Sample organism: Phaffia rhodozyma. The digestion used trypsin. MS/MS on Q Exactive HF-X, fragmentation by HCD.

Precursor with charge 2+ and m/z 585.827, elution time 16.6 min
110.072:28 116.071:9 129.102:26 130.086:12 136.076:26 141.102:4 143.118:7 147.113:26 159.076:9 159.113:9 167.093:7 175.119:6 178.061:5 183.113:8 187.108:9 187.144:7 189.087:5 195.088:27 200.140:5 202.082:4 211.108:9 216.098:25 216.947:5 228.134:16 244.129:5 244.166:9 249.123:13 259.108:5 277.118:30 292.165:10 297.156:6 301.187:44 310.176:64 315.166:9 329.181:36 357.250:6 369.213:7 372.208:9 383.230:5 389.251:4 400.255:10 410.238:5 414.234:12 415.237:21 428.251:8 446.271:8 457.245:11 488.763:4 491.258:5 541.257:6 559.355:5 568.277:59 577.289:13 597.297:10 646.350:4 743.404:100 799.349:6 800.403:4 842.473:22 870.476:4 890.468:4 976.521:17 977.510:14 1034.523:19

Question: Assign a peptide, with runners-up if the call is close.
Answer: TGGIVPAEGK(gg)K (secure)

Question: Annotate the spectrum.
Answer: {"y6": 743.404, "a4": 301.187, "b4": 329.181, "y1": 147.113, "y1-H2O": 129.102, "b3": 216.098, "y7": 842.473, "int GGI": 228.134, "y1-NH3": 130.086, "a5": 400.255, "int PAEGK(gg)": 597.297, "y5-NH3++": 315.166, "b2": 159.076, "y6++": 372.208, "b5": 428.251, "y3": 446.271, "b5-H2O": 410.238, "y5": 646.350, "y2": 389.251}